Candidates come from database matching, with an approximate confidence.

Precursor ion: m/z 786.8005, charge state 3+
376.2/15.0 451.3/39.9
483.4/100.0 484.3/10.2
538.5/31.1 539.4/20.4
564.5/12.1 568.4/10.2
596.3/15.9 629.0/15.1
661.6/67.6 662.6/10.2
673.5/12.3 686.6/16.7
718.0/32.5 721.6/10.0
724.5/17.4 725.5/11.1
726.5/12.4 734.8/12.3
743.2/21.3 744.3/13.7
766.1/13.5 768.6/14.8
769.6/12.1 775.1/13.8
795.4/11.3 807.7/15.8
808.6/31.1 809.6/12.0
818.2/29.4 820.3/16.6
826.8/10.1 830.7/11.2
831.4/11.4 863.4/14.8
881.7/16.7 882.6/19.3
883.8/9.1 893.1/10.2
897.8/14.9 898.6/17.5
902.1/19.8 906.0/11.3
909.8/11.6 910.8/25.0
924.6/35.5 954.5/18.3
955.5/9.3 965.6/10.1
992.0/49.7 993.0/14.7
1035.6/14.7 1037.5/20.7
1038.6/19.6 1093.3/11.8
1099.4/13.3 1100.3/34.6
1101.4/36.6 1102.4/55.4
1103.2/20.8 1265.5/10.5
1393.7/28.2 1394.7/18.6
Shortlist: {"[TMTpro]-K[TMTpro]LN[Deamidated]GLADLEAC[Carbamidomethyl]IK[TMTpro]": 0.98}
Modified residues: a TMTpro tag on the N-terminus, a TMTpro tag on K1, deamidation on N3, carbamidomethylation on C11 and a TMTpro tag on K13
Calculated mass: 2357.3810 Da
Precursor mass error: -0.6 ppm
Backbone bonds with an ion: 7 of 12
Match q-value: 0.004
Protein's organism: Homo sapiens
Order taken from the database: K1-N3, G4-D7
Peak annotations:
376.2/15.0(unknown) 451.3/39.9(y(1))
483.4/100.0(b(3)²⁺) 484.3/10.2(unknown)
538.5/31.1(unknown) 539.4/20.4(unknown)
564.5/12.1(y(2)) 568.4/10.2(unknown)
596.3/15.9(unknown) 629.0/15.1(unknown)
661.6/67.6(b(7)²⁺) 662.6/10.2(unknown)
673.5/12.3(unknown) 686.6/16.7(unknown)
718.0/32.5(b(8)²⁺) 721.6/10.0(unknown)
724.5/17.4(y(3)) 725.5/11.1(unknown)
726.5/12.4(unknown) 734.8/12.3(unknown)
743.2/21.3(unknown) 744.3/13.7(unknown)
766.1/13.5(unknown) 768.6/14.8(unknown)
769.6/12.1(unknown) 775.1/13.8(unknown)
795.4/11.3(y(4)) 807.7/15.8(unknown)
808.6/31.1(unknown) 809.6/12.0(unknown)
818.2/29.4(b(10)²⁺) 820.3/16.6(unknown)
826.8/10.1(unknown) 830.7/11.2(unknown)
831.4/11.4(unknown) 863.4/14.8(unknown)
881.7/16.7(unknown) 882.6/19.3(unknown)
883.8/9.1(unknown) 893.1/10.2(unknown)
897.8/14.9(unknown) 898.6/17.5(unknown)
902.1/19.8(unknown) 906.0/11.3(unknown)
909.8/11.6(unknown) 910.8/25.0(unknown)
924.6/35.5(y(5)) 954.5/18.3(b(12)²⁺)
955.5/9.3(unknown) 965.6/10.1(b(3))
992.0/49.7(unknown) 993.0/14.7(unknown)
1035.6/14.7(unknown) 1037.5/20.7(y(6))
1038.6/19.6(unknown) 1093.3/11.8(unknown)
1099.4/13.3(unknown) 1100.3/34.6(unknown)
1101.4/36.6(unknown) 1102.4/55.4(unknown)
1103.2/20.8(unknown) 1265.5/10.5(unknown)
1393.7/28.2(y(10)) 1394.7/18.6(y(10) M+1)

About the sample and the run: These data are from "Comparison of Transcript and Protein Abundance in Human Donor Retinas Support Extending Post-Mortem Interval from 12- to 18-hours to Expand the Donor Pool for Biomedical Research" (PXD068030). Derived from Homo sapiens. Experimental condition: material: retina (macular punch inferior to fovea); mixed in multiplex: post-mortem interval 12 h and 18 h, 7 donors; fraction: high pH fraction 31% acetonitrile. Digestion enzyme: trypsin. Data were collected with CID fragmentation on Orbitrap Eclipse. Fragment masses are of low resolution, good to about 0.5 m/z.